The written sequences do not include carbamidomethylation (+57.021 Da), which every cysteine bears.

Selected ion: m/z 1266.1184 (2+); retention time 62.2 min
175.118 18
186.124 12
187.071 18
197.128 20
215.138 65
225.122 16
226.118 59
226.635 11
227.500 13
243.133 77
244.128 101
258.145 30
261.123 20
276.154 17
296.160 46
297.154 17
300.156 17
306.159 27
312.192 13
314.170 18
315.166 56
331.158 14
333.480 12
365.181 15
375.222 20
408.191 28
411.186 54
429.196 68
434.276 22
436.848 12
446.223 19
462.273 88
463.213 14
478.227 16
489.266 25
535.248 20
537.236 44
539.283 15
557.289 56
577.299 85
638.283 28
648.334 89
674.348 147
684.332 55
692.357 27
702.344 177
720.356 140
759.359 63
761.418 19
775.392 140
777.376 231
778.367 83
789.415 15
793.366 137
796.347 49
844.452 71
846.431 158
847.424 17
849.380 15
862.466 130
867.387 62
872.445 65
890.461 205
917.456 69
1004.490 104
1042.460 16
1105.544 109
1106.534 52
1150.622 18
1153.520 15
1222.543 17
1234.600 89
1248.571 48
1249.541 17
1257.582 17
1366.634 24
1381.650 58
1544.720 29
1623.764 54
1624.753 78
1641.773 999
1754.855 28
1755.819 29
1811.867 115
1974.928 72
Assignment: ELADKYGIPYFETSAATGQNVEK [very high, 99%]
Mods: none
Molecular formula: C113H171N27O39
Monoisotopic mass: 2530.2227 Da
Bonds covered: 19 of 22
Stretches of unproven order: E1-L2, G18-Q19, E22-K23
Interpreted peaks: y2 +EK 276.154; y3 +V 375.222; y4 +N 489.266; y6 +GQ 674.348; y7 +T 775.392; y8 +A 846.431; y9 +A 917.456; y10 +S 1004.490; y11 +T 1105.544; y12 +E 1234.600; y13 +F 1381.650; y14 +Y 1544.720; y15 +P 1641.773; y16 +I 1754.855; y17 +G 1811.867; y18 +Y 1974.928; b2 +EL 243.133; b3 +A 314.170; b4 +D 429.196; b5 +K 557.289; b6 +Y 720.356; b7 +G 777.376; b8 +I 890.461; y2-H2O 258.145; y15-H2O 1623.764; y15-NH3 1624.753; b2-H2O 225.122; b3-H2O 296.160; b4-H2O 411.186; b5-H2O 539.283; b6-H2O 702.344; b7-H2O 759.359; b8-H2O 872.445; a2 215.138; a6 692.357; a8 862.466; int. AD 187.071; int. DK 244.128; int. PY 261.123; int. LAD 300.156; int. ADK 315.166; int. TSAA 331.158; int. PYF 408.191; int. KYGI 462.273; int. ADKY 478.227; int. PYFE 537.236; int. PYFET 638.283

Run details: organism=Homo sapiens. Conditions of this sample: clinical group: rheumatoid arthritis; material: CD19+ B cells; treatment: tocilizumab; time: 4 months; method: LC-MS/MS Q Exactive. Enzymatic digestion was performed using trypsin. Fragment ions were generated by HCD.